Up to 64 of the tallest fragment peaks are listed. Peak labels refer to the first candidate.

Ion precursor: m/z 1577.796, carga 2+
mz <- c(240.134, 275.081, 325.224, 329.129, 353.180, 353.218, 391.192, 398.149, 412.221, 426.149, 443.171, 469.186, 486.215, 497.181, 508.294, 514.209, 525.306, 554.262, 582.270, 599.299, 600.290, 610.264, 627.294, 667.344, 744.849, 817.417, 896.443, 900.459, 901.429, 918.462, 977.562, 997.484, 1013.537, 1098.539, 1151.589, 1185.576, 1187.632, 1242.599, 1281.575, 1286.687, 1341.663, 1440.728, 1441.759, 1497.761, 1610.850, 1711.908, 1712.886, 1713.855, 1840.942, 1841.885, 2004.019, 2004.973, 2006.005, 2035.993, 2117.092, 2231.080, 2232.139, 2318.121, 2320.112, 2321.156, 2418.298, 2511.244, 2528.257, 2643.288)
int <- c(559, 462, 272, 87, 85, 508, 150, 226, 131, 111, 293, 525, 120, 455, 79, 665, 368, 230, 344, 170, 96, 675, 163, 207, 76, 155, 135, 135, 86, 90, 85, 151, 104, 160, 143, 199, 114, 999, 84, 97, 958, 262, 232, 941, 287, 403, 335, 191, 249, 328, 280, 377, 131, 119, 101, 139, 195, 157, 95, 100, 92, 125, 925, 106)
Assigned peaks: 391.19 -> y3 +TDR; 554.26 -> y4 +Y; 667.34 -> y5 +L; 896.44 -> y7 +TQ; 997.48 -> y8 +T; 1098.54 -> y9 +T; 1185.58 -> y10 +S; 1242.60 -> y11 +G; 1341.66 -> y12 +V; 1440.73 -> y13 +V; 1497.76 -> y14 +G; 1610.85 -> y15 +L; 1711.91 -> y16 +T; 1840.94 -> y17 +E; 2004.02 -> y18 +Y; 2117.09 -> y19 +L; 2231.08 -> y20 +N; 2318.12 -> y21 +S; 2528.26 -> y23 +PL; 275.08 -> b2 +(cam)-GC(cam); 443.17 -> b4 +PA; 514.21 -> b5 +A; 627.29 -> b6 +L; 1151.59 -> b11; 2511.24 -> y23-NH3; 486.22 -> a5; 599.30 -> a6; 240.13 -> internal PAA; 329.13 -> internal C(cam)PA; 353.22 -> internal PAAL; 412.22 -> internal PLSN; 525.31 -> internal PLSNL
ID: (cam)-GC(cam)PAALPLSNLYETLGVVGSTTTQLYTDR - probable, 85%
Chemical formula: C137H220N36O47S
Theoretical neutral mass: 3153.5652 Da
Bonds covered: 22 of 28
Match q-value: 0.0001
Neutral mass: 3153.577 Da

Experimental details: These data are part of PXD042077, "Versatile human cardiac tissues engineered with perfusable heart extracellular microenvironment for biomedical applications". The sample derives from Sus scrofa domesticus. Porcine hearts decellularized and processed to ECM hydrogel; bottom-up proteomics digestion; LC-MS/MS on Q Exactive HF. The sample: material: decellularized heart extracellular matrix hydrogel. Cleavage enzyme: trypsin. The peptide ions were fragmented by HCD; the mass spectrometer was Q Exactive HF.